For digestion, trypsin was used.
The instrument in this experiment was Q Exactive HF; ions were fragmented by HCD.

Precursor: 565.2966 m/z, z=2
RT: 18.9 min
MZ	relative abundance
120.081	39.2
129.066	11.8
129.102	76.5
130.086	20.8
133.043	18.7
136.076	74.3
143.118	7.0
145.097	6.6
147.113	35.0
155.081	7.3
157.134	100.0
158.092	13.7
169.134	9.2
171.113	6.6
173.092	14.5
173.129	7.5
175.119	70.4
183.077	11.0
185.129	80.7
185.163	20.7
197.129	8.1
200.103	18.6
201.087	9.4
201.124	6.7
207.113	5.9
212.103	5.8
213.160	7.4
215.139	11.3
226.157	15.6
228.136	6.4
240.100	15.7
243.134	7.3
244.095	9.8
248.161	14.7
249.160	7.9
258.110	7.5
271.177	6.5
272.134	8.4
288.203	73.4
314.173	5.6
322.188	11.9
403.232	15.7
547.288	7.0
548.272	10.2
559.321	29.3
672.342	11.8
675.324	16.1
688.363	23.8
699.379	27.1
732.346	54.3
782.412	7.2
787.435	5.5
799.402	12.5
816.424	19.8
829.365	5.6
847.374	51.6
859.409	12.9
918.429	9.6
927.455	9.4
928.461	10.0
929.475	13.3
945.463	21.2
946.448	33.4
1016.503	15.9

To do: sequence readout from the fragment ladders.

Neutral mass 1128.579 Da (precursor m/z 565.2966, 2+).

y ladder from the C-terminus, baseline water + proton = 19.018:
y1 175.119: +156.101 = R
y2 288.203: +113.084 = L/I
y3 403.232: +115.029 = D
y 559.321: +156.089 = a gap that could be R, or G + V
y 688.363: +129.042 = E
y 816.424: +128.061 = Q
y 945.463: +129.039 = E
y 1016.503: +71.040 = A
Final y -> MH+: 113.08 = L/I

b-ion series, N-terminus onward, starting at 1.007 (a proton):
b2 185.129: +184.122 = a gap that could be A + L/I
b3 314.173: +129.044 = E

These steps get as far as LAEQE<gap 156.089>DLR, leaving the gaps open. L = Leu or Ile.

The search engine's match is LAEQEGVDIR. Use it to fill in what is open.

Gap 156.089 -> GV (156.090)
Its calculated mass is 1128.578 Da, and the precursor gives 1128.579.

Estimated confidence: confident, 99%
Ions assigned:
a_2 157.13
y_1-17 158.09
y_1 175.12
b_2 185.13
y_2-17 271.18
y_2 288.20
b_3 314.17
y_3 403.23
y_5 559.32
y_6 688.36
y_7-17 799.40
y_7 816.42
y_8-18 927.46
y_8-18 iso1 928.46
y_8 945.46
y_9 1016.50
Likely also present: ALVDGPC(+57.02)SGVR [z=2] - y_6 675.32, y_7 732.35, y_8 847.37, y_9 946.45